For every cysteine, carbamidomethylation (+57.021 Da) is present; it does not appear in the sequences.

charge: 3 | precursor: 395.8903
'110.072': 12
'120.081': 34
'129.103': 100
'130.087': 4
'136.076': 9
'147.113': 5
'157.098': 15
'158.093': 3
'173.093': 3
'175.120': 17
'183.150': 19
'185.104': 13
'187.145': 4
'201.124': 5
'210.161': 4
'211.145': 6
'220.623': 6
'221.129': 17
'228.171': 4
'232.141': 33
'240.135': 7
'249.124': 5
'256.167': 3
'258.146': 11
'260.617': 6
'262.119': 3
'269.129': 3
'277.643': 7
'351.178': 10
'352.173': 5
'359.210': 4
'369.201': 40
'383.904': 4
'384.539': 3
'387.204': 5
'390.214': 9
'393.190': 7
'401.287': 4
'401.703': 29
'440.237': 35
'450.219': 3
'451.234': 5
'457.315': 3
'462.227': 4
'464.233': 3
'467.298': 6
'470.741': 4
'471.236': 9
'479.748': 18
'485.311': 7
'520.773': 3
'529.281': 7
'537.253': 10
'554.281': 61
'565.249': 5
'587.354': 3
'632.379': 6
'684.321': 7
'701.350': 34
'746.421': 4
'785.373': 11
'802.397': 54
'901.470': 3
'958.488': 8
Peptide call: KVGVTFNAHGR
Estimated confidence: high, 99%
Modified residues: none | Error: +6.4 ppm | Matched intensity: 89% | Protein match: Serine/threonine-protein phosphatase with EF-hands 1 (PPEF1, O14829) | Organism: Homo sapiens | Order taken from the database: none
Peak annotations: 110.072 imm. H, 120.081 imm. F, 129.103 VG-CO internal, 157.098 VG internal, 158.093 y1-NH3, 175.120 y1, 185.104 y3 2+, 201.124 VT internal, 210.161 b2-H2O, 211.145 b2-NH3, 220.623 y4 2+, 221.129 TF-CO internal, 228.171 b2, 232.141 y2, 240.135 GVT-H2O internal, 249.124 TF internal, 256.167 VGV internal, 258.146 GVT internal, 262.119 FN internal, 269.129 y5-NH3 2+, 277.643 y5 2+, 351.178 y6 2+, 352.173 y3-NH3, 369.201 y3, 390.214 p-NH3 3+, 393.190 y7-NH3 2+, 401.703 y7 2+, 440.237 y4, 451.234 y8 2+, 457.315 a5, 467.298 b5-H2O, 470.741 y9-H2O 2+, 471.236 y9-NH3 2+, 479.748 y9 2+, 485.311 b5, 520.773 y10-NH3 2+, 529.281 y10 2+, 537.253 y5-NH3, 554.281 y5, 632.379 b6, 684.321 y6-NH3, 701.350 y6, 746.421 b7, 785.373 y7-NH3, 802.397 y7, 901.470 y8, 958.488 y9

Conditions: The sample was sourced from Homo sapiens. Fragmentation mode: HCD.